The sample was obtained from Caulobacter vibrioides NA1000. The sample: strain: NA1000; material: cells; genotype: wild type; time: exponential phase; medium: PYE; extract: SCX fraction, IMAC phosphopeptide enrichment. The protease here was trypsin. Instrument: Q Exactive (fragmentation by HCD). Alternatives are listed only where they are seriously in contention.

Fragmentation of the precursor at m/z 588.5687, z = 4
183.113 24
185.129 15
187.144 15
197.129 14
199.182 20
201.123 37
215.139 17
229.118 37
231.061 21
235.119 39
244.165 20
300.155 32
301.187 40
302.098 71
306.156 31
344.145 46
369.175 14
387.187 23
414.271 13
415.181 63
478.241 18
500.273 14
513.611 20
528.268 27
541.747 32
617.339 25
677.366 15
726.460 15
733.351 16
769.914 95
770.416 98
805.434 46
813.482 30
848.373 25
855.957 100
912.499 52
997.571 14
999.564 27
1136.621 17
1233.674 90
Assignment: LDDAIITAPAHPHWSGAALIGPK
Estimated confidence: confident, 99%
PTMs: none
Elemental formula: C108H167N29O30
Cleavages seen: 14 of 22
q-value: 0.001
Protein: PDZ domain family protein (CCNA_00150, A0A0H3C2W3)
Species: Caulobacter vibrioides
Fragment matches: 185.129 int(AI) | 187.144 int(IT-CO) | 197.129 int(IT-H2O) | 201.123 a2 | 215.139 int(IT) | 229.118 b2 | 231.061 int(DD) | 235.119 int(HP) | 244.165 y2 | 300.155 int(DAI) | 301.187 y3 | 302.098 int(DDA) | 306.156 int(PAH) | 344.145 b3 | 387.187 a4 | 414.271 y4 | 415.181 b4 | 500.273 a5 | 513.611 y15^3+ | 528.268 b5 | 617.339 y12^2+ | 769.914 y15^2+ | 770.416 y15^2+ M+1 | 805.434 y16^2+ | 813.482 y9 | 855.957 y17^2+ | 912.499 y18^2+ | 999.564 y10 | 1136.621 y11 | 1233.674 y12